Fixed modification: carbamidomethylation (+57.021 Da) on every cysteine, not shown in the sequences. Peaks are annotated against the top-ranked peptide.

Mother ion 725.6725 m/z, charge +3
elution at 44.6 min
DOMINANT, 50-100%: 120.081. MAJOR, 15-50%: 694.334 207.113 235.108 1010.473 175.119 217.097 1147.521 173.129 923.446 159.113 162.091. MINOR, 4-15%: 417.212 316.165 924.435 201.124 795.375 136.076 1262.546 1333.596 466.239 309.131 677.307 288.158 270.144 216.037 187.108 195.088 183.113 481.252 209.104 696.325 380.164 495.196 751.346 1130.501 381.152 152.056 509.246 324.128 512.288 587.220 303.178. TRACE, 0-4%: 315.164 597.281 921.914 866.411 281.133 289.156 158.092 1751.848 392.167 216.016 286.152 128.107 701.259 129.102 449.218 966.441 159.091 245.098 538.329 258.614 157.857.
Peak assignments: 175.12 y1+; 303.18 y2+; 466.24 y3+; 597.28 y4+; 694.33 y5+; 795.38 y6+; 866.41 y7+; 923.45 y8+; 1010.47 y9+; 1147.52 y10+; 1262.55 y11+; 1333.60 y12+; 235.11 b2+; 158.09 y1-NH3+; 286.15 y2-NH3+; 449.22 y3-NH3+; 677.31 y5-NH3+; 1130.50 y10-NH3+; 217.10 b2-H2O+; 316.17 b3-H2O+; 417.21 b4-H2O+; 207.11 a2+; 159.11 internal SV-CO; 173.13 internal VT-CO; 183.11 internal VT-H2O; 187.11 internal SV; 195.09 internal GH; 201.12 internal VT; 209.10 internal HA; 270.14 internal ATP; 309.13 internal NGH; 315.16 internal TVN; 324.13 internal HAD; 381.15 internal GHAD; 120.08 imm. F; 136.08 imm. Y
Interpretation: FSVTVNGHADHSGATPMYQR
Posterior probability: 99%
Modifications: none | Matched intensity: 80% | Backbone bonds with an ion: 13 of 19 | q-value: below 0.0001 | Protein's organism: Proteus mirabilis | Order not shown by the fragments: F1-S2, V3-H8

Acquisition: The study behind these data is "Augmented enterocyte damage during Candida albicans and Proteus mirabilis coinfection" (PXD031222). The study covers Candida albicans and Proteus mirabilis HI4320. Sample details: strain: HI4320; medium: KBM cell culture medium; treatment: none (unconditioned medium); time: 5 h. Cleavage enzyme: trypsin. Instrument | Q Exactive HF.